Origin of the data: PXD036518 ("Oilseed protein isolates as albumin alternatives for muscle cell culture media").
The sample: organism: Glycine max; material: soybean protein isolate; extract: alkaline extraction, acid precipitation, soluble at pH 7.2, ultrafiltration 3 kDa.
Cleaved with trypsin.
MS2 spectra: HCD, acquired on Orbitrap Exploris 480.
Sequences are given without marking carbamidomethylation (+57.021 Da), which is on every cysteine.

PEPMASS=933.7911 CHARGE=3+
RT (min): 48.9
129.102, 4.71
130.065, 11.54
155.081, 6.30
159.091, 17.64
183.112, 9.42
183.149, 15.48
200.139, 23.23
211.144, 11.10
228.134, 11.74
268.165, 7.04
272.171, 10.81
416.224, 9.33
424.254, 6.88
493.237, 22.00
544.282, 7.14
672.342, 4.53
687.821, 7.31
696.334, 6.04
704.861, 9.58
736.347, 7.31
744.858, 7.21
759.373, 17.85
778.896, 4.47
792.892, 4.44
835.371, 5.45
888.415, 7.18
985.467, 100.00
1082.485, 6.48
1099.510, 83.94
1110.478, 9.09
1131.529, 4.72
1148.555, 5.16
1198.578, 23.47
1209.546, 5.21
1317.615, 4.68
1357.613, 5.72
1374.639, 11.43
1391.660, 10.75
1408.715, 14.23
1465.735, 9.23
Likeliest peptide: QVSELKYEGNWGPLVNPESQQGSPR
ID confidence: 99%
Modified residues: none
Error: -3.9 ppm
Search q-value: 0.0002
Measured neutral mass: 2798.351 Da
Termini: one end was not made by the enzyme
Order not fixed by the main ion series: Q1-V2, S3-N10, G22-S23, P24-R25
Fragment matches:
* 155.08 = internal GP
* 159.09 = imm W
* 183.15 = internal PL-28
* 200.14 = a(2)
* 211.14 = internal PL
* 228.13 = b(2)
* 268.17 = internal GPL
* 272.17 = y(2)
* 416.22 = y(4)
* 424.25 = internal PLVN
* 493.24 = y(9)^2
* 544.28 = y(5)
* 672.34 = y(6)
* 687.82 = b(12)-17^2
* 696.33 = b(12)^2
* 704.86 = y(13)^2
* 736.35 = b(13)-17^2
* 744.86 = b(13)^2
* 759.37 = y(7)
* 792.89 = b(14)-17^2
* 888.42 = y(8)
* 985.47 = y(9)
* 1082.49 = y(10)-17
* 1099.51 = y(10)
* 1131.53 = b(10)-17
* 1148.56 = b(10)
* 1198.58 = y(11)
* 1317.62 = b(11)-17
* 1374.64 = b(12)-17
* 1391.66 = b(12)
* 1408.72 = y(13)
* 1465.74 = y(14)